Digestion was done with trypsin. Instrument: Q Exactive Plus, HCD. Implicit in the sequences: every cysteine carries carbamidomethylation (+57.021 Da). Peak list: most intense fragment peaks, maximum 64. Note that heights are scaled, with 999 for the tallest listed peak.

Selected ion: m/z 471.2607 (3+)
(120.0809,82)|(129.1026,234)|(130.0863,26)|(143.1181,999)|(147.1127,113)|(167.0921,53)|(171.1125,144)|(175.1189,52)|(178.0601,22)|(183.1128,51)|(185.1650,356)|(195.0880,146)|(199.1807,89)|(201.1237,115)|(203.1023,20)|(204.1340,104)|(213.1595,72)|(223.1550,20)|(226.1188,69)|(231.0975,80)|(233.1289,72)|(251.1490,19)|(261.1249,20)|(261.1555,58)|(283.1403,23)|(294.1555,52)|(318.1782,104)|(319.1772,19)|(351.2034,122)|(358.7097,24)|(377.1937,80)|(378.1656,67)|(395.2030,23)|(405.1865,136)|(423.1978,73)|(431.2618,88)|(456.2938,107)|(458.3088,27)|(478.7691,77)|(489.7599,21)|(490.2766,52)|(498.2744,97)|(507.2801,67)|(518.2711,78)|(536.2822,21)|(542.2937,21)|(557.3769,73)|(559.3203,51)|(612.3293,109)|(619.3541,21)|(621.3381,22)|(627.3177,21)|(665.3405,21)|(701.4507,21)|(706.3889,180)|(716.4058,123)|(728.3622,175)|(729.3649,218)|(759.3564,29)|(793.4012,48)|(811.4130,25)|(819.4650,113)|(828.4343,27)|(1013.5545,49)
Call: GIEVGHIFQLGNK (high)
Mods: none
Calculated mass: 1410.7619 Da
Explained intensity: 51%
Cleavages seen: 10 of 12
Order not shown by the fragments: G1-I2, E3-V4
Assigned peaks: 120.0809 F immonium, 129.1026 y1-H2O+, 130.0863 y1-NH3+, 143.1181 a2+, 147.1127 y1+, 167.0921 int. GH-CO, 171.1125 b2+, 195.0880 int. GH, 223.1550 int. HI-CO, 251.1490 int. HI, 261.1555 y2+, 294.1555 int. VGH, 318.1782 y3+, 423.1978 int. EVGH, 431.2618 y4+, 478.7691 y8++, 507.2801 y9++, 542.2937 y5-NH3+, 559.3203 y5+, 612.3293 y11-H2O++, 621.3381 y11++, 706.3889 b7+, 819.4650 y7+, 1013.5545 y9+